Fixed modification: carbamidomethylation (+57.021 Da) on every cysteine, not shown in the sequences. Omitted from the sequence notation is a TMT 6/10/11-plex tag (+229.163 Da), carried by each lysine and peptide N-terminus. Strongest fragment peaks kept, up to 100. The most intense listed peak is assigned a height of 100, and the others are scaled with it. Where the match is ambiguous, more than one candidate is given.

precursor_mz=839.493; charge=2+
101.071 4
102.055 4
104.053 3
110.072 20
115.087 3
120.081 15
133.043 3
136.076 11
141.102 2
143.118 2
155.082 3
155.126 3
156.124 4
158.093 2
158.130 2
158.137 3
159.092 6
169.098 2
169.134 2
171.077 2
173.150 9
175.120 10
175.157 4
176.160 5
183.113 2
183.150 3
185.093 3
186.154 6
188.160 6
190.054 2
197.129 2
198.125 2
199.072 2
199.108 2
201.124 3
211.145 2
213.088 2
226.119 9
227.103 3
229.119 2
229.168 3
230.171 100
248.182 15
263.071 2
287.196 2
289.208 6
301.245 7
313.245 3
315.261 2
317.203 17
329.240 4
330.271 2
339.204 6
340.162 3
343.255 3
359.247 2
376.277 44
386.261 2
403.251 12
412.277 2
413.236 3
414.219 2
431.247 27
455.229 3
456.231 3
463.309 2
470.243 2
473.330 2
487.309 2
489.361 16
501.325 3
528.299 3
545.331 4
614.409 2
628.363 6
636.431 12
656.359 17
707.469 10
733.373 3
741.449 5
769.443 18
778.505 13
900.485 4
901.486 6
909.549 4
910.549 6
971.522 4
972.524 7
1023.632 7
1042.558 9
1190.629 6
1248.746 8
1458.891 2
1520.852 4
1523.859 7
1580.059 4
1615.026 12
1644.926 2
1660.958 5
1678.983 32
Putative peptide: SNPQLMAAFIK [near certain]
Chemical formula: C71[13C]8H130N16[15N]2O19S; Theoretical neutral mass: 1676.9689 Da; Backbone bonds with an ion: 10 of 10; Organism: Homo sapiens; Measured neutral mass: 1676.971 Da
Peak labels: {"376.277": "y1", "489.361": "y2", "636.431": "y3", "707.469": "y4", "778.505": "y5", "909.549": "y6", "317.203": "b1", "431.247": "b2", "528.299": "b3", "656.359": "b4", "769.443": "b5", "900.485": "b6", "971.522": "b7", "1042.558": "b8", "359.247": "y1-NH3", "413.236": "b2-H2O", "414.219": "b2-NH3", "289.208": "a1", "403.251": "a2", "628.363": "a4", "741.449": "a5", "339.204": "int PQL", "340.162": "int NPQ", "470.243": "int PQLM", "101.071": "imm. Q", "104.053": "imm. M", "120.081": "imm. F", "230.171": "cleaved tag"}

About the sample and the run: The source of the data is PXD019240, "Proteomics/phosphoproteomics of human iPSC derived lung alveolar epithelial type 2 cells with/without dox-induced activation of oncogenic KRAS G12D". Biological source: Homo sapiens. Sample conditions: strain: iPSC line with NKX2-1 GFP and SFTPC tdTomato reporters; material: iPSC-derived alveolar epithelial type 2 cells; genotype: doxycycline-inducible KRAS G12D in AAVS1; extract: whole proteome; tmt mix: doxycycline vs vehicle. The protease here was trypsin. Mass spectrometer: Q Exactive HF-X. The software merged each recognised isotope cluster into one peak at charge 1.